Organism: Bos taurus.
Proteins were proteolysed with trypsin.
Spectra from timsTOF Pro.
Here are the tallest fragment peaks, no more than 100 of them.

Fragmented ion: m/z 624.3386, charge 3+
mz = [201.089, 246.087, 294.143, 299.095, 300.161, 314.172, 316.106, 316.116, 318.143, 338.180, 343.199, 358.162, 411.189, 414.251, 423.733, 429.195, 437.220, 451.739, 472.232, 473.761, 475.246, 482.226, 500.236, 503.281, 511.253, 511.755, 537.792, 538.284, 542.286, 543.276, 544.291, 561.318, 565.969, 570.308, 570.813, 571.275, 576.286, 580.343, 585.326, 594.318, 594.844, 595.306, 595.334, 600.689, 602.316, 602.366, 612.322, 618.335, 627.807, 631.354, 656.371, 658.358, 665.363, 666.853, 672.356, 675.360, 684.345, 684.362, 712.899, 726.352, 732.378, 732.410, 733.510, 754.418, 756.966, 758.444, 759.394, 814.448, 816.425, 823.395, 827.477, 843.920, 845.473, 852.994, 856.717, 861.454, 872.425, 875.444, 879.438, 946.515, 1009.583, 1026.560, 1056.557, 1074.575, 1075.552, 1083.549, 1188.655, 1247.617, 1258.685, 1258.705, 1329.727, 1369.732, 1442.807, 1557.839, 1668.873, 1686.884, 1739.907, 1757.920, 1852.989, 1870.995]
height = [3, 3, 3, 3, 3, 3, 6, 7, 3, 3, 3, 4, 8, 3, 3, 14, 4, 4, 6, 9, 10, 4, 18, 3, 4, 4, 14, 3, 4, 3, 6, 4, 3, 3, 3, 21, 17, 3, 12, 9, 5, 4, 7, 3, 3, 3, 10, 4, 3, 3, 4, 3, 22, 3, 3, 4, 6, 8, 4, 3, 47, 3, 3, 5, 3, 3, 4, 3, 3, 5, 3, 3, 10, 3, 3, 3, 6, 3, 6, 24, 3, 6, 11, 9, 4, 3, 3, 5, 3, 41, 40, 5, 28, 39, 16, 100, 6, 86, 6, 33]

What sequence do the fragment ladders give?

The precursor ion at m/z 624.3386 carries charge 3+, so its neutral mass is 1869.994 Da.

In the y series, reading runs from the C-terminus and begins at water plus a proton (19.018):
y2 338.180: +319.162 = possibly R + Y
y3 475.246: +137.066 = H
y4 576.286: +101.040 = T
y5 675.360: +99.074 = V
y6 732.378: +57.018 = G
y7 845.473: +113.095 = L/I
y8 946.515: +101.042 = T
y9 1074.575: +128.060 = Q
y11 1258.685: +184.110 = possibly A + L/I
y12 1329.727: +71.042 = A
y13 1442.807: +113.080 = L/I
y14 1557.839: +115.032 = D
y15 1686.884: +129.045 = E
y16 1757.920: +71.036 = A
Remaining mass between the last y ion and MH+: 113.08 = L/I

b ions read from the N-terminal end; the starting point is a proton (1.007):
b 314.172: +313.165 = a gap, not read here
b 429.195: +115.023 = D
b 542.286: +113.091 = L/I
b 684.362: +142.076 = maybe A + A
b 1026.560: +342.198 = possibly R + W

Joining the ladders at b 684.362 and y 1258.685: 71.04 = A
Joining the ladders at b 684.362 and y 1074.575: 113.07 = L/I

Putting the steps together: LAEDLAALQTLGVTH<gap 319.162>. This is not a full sequence. L is written for L/I.

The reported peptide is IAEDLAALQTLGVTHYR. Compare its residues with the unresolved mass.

319.162: YR, 319.164 by calculation
Peptide mass: 1869.995 Da (calculated).

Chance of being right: 99%
Peak annotations: 201.089 internal AE, 314.172 b3, 316.116 internal AED, 338.180 y2, 343.199 internal LQT, 358.162 internal EDL, 411.189 b4-H2O, 429.195 b4, 473.761 y8++, 475.246 y3, 537.792 y9++, 542.286 b5, 576.286 y4, 585.326 y10-H2O++, 594.318 y10++, 595.306 b6-H2O, 618.335 parent-H2O+++, 656.371 y12-H2O++, 665.363 y12++, 675.360 y5, 684.362 b7, 712.899 y13-H2O++, 732.378 y6, 845.473 y7, 946.515 y8, 1026.560 b10, 1056.557 y9-H2O, 1074.575 y9, 1258.685 y11, 1329.727 y12, 1442.807 y13, 1557.839 y14, 1668.873 y15-H2O, 1686.884 y15, 1739.907 y16-H2O, 1757.920 y16, 1870.995 parent